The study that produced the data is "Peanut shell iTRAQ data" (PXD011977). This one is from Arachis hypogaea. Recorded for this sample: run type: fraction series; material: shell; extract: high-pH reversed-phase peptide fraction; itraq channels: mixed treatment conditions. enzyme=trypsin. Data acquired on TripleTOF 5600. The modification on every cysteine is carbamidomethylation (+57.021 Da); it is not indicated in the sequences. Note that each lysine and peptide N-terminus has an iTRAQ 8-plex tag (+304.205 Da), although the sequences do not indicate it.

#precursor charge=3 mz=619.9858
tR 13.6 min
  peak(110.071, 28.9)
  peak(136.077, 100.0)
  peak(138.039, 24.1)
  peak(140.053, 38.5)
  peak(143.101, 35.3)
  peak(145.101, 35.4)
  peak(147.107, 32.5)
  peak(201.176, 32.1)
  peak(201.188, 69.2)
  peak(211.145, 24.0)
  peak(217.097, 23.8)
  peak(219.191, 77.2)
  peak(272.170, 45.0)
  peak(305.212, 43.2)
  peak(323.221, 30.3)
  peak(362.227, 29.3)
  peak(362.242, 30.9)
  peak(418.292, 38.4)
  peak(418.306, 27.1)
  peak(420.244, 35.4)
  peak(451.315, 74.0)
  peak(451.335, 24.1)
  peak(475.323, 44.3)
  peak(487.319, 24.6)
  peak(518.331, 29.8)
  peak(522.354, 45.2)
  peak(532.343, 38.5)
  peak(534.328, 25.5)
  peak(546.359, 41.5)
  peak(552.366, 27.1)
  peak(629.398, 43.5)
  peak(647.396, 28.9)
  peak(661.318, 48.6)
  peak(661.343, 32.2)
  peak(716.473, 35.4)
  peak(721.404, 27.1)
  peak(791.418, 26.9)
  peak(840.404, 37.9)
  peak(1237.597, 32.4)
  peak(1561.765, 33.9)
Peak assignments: 136.077 (immonium Y) | 272.170 (y(2)) | 305.212 (whole tag) | 362.227 (b(1)) | 475.323 (b(2)) | 546.359 (b(3)) | 629.398 (b(4)-H2O) | 647.396 (b(4)) | 661.318 (y(5))
Best match: GLATYSDGQPYEPR [high]
Monoisotopic mass: 1856.9211 Da
Mass error: +7.8 ppm
Share of listed intensity explained: 28%
Precursor neutral mass: 1856.936 Da